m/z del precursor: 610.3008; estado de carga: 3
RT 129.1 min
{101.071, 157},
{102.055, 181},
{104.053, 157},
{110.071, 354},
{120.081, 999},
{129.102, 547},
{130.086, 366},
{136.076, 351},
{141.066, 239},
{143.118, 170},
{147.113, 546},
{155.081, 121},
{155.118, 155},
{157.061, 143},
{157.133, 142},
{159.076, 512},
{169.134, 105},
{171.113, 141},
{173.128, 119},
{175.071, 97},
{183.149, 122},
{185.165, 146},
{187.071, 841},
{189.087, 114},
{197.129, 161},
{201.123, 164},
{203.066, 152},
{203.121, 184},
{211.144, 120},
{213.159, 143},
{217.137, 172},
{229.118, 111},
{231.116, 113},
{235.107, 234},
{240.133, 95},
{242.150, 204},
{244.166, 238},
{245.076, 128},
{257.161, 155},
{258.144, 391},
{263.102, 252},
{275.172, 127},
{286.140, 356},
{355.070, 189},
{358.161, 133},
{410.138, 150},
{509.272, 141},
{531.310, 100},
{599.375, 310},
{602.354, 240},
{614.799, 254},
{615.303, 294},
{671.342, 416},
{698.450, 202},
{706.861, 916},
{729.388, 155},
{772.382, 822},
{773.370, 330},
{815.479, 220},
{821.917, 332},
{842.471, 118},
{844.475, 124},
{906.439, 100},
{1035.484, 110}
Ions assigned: 147.113 -> y1 +K, 275.172 -> y2 +Q, 509.272 -> y4 +SF, 614.799 -> y10++, 671.342 -> y11++ +I, 706.861 -> y12++ +A, 772.382 -> y13++ +M, 821.917 -> y14++ +V, 187.071 -> b2 +GE, 286.140 -> b3 +V, 129.102 -> y1-H2O, 130.086 -> y1-NH3, 257.161 -> y2-H2O, 159.076 -> a2, 258.144 -> a3, 143.118 -> internal-IG-CO, 171.113 -> internal-IG, 201.123 -> internal-EV-CO, 203.121 -> internal-VM-CO, 229.118 -> internal-EV, 231.116 -> internal-VM, 235.107 -> internal-SF, 242.150 -> internal-AIG, 101.071 -> imm Q, 102.055 -> imm E, 104.053 -> imm M, 120.081 -> imm F, 615.303 -> y10++ isotope
Interpretation: GEVMAIGRTFEESFQK - very high, 99%
Mods: none
Precursor mass error: -1.1 ppm
Explained intensity: 62%
Bonds covered: 8 of 15
Species: Homo sapiens
Neutral mass: 1827.881 Da
Stretches of unproven order: G1-E2, G7-E12, S13-F14

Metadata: Source species: Homo sapiens. Fragmentation: HCD.